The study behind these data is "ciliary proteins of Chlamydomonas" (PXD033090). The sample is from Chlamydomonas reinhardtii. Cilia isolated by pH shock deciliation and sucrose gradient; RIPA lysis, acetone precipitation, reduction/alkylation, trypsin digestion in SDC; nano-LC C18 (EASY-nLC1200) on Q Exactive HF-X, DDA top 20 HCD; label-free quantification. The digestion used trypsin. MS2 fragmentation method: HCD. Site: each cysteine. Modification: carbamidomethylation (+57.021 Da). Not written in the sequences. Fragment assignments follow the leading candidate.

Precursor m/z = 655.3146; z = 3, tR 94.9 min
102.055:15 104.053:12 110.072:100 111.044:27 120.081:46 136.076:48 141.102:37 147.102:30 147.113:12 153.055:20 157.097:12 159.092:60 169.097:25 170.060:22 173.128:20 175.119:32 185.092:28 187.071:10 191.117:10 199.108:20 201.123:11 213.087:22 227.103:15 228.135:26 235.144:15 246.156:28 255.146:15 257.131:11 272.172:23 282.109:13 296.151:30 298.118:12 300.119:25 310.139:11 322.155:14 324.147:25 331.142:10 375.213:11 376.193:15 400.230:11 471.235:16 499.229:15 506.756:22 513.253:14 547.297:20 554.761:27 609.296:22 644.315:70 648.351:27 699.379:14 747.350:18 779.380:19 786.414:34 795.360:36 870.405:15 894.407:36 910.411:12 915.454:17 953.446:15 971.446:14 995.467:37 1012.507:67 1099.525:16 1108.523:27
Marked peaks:
102.055: immonium E
104.053: immonium M
120.081: immonium F
175.119: y1
191.117: a2
255.146: y2-NH3
272.172: y2
375.213: b3
400.230: y3
547.297: y4
644.315: b6
648.351: y5
779.380: y6
795.360: y14 2+
870.405: b8
894.407: y7
953.446: b9-H2O
971.446: b9
Top candidate: FARPGDPETVDMTFQPR - 99%
Mods: none | Chemical formula: C86H130N24O27S | Monoisotopic mass: 1962.9258 Da | Precursor mass error: -1.9 ppm | Bond coverage: 11 of 16 | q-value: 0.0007 | Source protein: SAM domain-containing protein (CHLRE_01g004550v5, A0A2K3E531) | Measured neutral mass: 1962.922 Da